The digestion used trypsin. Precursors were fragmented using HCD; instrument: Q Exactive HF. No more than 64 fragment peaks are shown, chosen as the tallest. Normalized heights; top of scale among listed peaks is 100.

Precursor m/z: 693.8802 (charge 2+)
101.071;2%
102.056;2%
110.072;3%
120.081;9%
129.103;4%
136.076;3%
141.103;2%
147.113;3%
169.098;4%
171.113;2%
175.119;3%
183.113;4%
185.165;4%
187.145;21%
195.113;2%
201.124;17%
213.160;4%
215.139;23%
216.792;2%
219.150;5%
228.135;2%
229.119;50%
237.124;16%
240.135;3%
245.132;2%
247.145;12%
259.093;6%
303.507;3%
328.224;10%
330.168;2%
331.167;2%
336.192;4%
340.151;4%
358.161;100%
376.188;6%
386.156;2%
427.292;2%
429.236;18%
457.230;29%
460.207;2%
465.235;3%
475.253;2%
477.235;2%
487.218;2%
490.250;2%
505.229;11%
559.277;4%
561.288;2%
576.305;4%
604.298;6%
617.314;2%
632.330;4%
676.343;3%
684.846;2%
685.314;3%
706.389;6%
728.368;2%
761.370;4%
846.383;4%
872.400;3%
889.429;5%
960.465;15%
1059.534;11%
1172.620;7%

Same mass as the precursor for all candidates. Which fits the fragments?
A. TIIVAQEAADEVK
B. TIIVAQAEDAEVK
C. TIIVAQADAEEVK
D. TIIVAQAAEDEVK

Best fit: A
Matched b and y ions stand at 12 for A, 10 for B, 9 for C and 10 for D.

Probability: 0.99
Interpreted peaks: 101.071: imm Q, 102.056: imm E, 129.103: y1-H2O, 147.113: y1, 187.145: a2, 215.139: b2, 328.224: b3, 427.292: b4, 490.250: y4, 561.288: y5, 632.330: y6, 761.370: y7, 872.400: y8-NH3, 889.429: y8, 960.465: y9, 1059.534: y10, 1172.620: y11